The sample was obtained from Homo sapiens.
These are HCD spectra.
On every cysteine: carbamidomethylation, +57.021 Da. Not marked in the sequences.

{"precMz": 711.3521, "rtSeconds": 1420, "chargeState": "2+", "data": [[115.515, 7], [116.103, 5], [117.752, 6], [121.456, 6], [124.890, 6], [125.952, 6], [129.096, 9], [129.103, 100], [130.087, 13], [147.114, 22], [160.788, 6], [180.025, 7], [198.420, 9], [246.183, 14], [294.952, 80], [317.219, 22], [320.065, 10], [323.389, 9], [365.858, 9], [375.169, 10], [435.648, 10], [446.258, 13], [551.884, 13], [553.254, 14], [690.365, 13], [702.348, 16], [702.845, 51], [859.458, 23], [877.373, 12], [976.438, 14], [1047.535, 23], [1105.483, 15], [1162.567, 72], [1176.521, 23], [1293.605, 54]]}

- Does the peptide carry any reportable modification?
  No, there is none to report.

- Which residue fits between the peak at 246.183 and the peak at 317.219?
  The distance between the peaks is 71.036, which fits the residue mass of alanine (A), 71.037.

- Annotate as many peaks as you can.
  y1 = 147.11, y2 = 246.18, y3 = 317.22, y4 = 446.26, y8 = 859.46, y10 = 1047.54, y11 = 1162.57, y12 = 1293.61, b3 = 375.17, b8 = 877.37, b9 = 976.44, b10 = 1105.48, b10^2 = 553.25, b11 = 1176.52, y1-H2O = 129.10, y1-NH3 = 130.09, parent-H2O^2 = 702.35, parent-NH3^2 = 702.85

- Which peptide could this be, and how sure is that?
  KMDSTANEVEAVK
P(correct): 99%

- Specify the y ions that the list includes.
  y1, y2, y3, y4, y8, y10, y11 and y12.